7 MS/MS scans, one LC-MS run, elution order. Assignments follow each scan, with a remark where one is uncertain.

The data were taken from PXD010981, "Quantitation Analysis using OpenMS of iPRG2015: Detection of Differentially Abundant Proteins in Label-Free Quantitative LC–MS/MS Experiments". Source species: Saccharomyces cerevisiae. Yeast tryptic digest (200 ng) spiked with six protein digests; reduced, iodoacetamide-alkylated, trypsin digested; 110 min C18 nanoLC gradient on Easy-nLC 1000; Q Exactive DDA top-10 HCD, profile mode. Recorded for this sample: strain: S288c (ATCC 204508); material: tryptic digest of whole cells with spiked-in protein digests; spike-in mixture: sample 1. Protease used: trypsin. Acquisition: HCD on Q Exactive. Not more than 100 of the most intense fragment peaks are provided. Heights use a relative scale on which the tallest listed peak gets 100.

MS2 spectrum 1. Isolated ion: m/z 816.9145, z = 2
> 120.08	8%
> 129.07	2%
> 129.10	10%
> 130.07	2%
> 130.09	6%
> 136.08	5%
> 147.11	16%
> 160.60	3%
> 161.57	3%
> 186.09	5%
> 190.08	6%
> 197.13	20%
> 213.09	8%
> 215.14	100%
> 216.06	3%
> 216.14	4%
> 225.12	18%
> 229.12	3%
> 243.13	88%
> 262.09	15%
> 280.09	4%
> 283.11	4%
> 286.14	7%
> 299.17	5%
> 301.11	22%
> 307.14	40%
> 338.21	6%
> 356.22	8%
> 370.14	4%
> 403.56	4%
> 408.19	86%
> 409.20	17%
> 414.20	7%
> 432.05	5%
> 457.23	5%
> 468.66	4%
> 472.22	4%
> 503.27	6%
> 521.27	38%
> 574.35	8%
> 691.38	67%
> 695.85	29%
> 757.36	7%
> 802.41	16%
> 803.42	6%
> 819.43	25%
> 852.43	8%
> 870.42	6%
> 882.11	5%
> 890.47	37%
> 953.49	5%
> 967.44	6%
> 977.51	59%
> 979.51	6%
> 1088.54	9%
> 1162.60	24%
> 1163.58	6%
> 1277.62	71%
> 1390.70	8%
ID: not identified
Neutral mass: 1631.814 Da

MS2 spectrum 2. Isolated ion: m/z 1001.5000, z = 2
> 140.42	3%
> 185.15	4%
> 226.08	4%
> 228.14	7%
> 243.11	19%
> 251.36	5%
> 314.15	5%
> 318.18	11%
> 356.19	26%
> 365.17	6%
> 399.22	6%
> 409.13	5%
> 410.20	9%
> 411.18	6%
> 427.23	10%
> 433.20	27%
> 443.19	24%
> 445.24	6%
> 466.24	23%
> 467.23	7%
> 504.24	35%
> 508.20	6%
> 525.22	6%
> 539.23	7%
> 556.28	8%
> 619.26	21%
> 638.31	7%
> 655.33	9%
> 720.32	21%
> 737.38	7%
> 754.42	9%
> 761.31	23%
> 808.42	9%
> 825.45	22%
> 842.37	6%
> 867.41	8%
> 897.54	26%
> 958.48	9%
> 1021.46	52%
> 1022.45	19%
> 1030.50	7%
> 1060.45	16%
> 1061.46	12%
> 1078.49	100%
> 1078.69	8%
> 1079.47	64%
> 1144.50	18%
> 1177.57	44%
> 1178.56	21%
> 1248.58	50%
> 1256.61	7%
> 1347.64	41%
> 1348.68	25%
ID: no confident match
Neutral mass: 2000.985 Da

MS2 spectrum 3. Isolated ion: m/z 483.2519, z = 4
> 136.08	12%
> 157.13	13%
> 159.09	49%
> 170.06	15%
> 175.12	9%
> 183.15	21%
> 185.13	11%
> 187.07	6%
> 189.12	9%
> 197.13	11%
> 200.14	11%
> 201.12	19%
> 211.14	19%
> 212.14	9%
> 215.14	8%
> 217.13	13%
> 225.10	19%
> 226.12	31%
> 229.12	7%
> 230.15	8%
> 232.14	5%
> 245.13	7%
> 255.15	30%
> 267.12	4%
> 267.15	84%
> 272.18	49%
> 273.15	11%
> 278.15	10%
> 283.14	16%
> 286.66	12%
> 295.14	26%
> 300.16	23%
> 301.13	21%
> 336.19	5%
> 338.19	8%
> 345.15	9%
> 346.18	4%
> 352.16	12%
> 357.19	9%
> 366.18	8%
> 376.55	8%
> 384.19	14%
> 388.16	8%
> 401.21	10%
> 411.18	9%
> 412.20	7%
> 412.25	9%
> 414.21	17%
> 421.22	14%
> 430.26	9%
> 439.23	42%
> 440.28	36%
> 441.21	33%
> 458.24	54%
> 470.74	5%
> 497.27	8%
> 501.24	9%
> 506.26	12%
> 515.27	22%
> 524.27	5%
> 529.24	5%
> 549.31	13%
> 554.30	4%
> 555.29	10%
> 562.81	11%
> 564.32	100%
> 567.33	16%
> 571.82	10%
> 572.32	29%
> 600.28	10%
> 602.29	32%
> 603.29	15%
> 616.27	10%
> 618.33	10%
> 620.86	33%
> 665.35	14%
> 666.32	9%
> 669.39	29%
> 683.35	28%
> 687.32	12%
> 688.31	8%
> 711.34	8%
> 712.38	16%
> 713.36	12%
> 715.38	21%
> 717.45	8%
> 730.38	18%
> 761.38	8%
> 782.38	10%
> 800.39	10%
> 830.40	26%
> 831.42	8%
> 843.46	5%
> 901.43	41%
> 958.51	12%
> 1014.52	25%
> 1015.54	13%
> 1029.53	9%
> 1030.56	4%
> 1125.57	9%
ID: not identified
Neutral mass: 1928.978 Da

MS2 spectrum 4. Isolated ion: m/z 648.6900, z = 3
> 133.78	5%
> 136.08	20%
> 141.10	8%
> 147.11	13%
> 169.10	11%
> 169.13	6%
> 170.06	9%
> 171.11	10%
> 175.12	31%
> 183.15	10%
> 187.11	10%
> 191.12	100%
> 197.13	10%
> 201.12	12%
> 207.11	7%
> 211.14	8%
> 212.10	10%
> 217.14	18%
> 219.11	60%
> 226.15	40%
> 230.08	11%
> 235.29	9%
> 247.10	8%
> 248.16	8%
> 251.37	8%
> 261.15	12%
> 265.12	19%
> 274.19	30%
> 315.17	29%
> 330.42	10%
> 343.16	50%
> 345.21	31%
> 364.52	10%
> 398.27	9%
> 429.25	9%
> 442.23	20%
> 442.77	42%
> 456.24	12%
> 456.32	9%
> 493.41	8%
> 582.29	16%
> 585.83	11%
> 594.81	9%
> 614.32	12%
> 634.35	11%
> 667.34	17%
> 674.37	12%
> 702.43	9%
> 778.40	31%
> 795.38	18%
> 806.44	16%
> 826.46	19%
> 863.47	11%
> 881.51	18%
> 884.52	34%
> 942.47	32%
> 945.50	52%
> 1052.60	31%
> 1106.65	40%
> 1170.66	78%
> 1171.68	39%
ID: unassigned
Neutral mass: 1943.048 Da

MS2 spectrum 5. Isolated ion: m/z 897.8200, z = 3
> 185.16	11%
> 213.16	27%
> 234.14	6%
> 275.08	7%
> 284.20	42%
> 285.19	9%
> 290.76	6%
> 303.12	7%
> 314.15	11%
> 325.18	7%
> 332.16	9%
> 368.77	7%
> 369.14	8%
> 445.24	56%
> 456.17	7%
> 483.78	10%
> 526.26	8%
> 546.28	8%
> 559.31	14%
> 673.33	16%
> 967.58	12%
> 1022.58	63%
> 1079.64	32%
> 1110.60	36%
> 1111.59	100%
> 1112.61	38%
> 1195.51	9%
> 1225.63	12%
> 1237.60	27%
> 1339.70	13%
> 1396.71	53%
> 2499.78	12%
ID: no confident match
Neutral mass: 2690.438 Da

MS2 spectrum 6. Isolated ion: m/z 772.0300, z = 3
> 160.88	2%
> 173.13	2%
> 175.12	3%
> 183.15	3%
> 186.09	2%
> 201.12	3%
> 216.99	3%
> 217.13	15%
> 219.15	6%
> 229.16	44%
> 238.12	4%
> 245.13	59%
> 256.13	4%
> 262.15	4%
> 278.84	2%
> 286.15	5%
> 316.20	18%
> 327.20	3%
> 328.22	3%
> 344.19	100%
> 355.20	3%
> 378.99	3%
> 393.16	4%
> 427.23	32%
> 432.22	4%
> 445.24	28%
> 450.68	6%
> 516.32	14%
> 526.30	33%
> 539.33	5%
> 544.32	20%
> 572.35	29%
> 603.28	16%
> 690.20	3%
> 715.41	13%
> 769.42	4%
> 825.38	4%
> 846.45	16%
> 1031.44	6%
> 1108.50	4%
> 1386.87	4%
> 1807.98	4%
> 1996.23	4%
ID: not identified
Neutral mass: 2313.068 Da

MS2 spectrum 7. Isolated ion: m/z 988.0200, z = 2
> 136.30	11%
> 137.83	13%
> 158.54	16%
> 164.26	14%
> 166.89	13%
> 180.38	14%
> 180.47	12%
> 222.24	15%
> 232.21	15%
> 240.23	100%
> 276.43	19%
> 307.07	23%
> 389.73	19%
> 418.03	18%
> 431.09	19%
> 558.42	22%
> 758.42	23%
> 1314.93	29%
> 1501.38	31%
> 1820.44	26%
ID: no reliable match
Neutral mass: 1974.025 Da